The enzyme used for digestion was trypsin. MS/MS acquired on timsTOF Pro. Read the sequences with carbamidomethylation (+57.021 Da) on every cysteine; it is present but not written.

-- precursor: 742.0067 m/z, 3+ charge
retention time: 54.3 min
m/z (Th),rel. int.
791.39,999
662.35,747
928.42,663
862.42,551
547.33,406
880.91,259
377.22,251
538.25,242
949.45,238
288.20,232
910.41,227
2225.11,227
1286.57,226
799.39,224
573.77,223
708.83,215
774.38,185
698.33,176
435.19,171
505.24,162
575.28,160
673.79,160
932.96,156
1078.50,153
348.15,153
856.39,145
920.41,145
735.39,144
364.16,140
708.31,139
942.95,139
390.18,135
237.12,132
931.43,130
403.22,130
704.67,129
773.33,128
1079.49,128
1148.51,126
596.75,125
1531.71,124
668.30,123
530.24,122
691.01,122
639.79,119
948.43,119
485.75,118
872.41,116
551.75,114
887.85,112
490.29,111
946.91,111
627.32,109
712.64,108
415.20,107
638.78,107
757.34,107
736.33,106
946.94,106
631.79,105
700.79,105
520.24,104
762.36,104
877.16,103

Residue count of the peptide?
It contains 19 residues.

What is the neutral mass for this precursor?
2222.998 Da, from (m/z − 1.00728) × 3.

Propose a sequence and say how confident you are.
{"EREPWTEFAESAEDGLTTR": "secure"}

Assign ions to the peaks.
{"EFA internal": 348.15, "y3": 377.22, "b3": 415.20, "FAES internal": 435.19, "y4": 490.29, "b8 2+": 538.25, "y5": 547.33, "b9 2+": 573.77, "y11 2+": 575.28, "y12-H2O 2+": 639.79, "y6": 662.35, "b5": 698.33, "b12-H2O 2+": 708.31, "prec-NH3 3+": 736.33, "b13-NH3 2+": 773.33, "y7-NH3": 774.38, "y7": 791.39, "y8": 862.42, "b7-H2O": 910.41, "b7": 928.42, "y9-H2O": 931.43, "y9": 949.45, "y10": 1078.50}

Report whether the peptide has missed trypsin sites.
1 skipped, after R2.

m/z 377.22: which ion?
The peak at m/z 377.22 is assigned to y3, which represents the last 3 residues (TTR), charge 1+.

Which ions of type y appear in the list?
y3, y4, y5, y6, y7, y8, y9, y10 and y11.